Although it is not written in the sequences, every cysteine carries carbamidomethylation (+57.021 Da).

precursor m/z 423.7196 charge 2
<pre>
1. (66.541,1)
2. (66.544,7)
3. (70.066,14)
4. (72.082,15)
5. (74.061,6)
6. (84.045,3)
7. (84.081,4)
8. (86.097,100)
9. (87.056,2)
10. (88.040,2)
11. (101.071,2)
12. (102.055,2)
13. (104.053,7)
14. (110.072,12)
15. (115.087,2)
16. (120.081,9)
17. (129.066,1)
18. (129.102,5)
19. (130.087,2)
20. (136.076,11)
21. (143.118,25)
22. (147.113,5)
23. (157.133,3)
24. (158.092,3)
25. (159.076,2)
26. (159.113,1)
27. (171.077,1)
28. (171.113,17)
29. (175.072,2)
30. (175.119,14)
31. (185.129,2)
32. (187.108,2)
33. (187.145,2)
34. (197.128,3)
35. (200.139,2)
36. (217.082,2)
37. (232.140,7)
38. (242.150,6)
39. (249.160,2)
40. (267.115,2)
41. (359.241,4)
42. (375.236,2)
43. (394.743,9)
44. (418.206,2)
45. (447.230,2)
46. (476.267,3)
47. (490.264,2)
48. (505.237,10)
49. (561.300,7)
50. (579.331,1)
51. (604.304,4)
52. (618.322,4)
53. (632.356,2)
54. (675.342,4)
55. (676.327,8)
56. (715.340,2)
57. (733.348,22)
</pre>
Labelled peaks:
175.119,y1
359.241,y3
561.300,y5
676.327,y6
733.348,y7
171.113,b2
158.092,y1-NH3
715.340,y7-H2O
143.118,a2
157.133,internal-AL-CO
185.129,internal-AL
86.097,immonium L/I
88.040,immonium D
Ranking: {"LGDSDALR": "99%"}
Formula: C34H59N11O14 | Calculated monoisotopic mass: 845.4243 Da | Precursor mass error: +0.4 ppm | Matched intensity: 53% | Bond coverage: 5 of 7 | Residues whose order the peaks leave open: S4-D5, A6-L7

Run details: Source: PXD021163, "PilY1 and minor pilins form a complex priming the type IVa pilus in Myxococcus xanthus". The sample comes from Myxococcus xanthus DK 1622. Experimental condition: strain: DK1622 derivative. The sample was digested using trypsin. Data acquired on Q Exactive.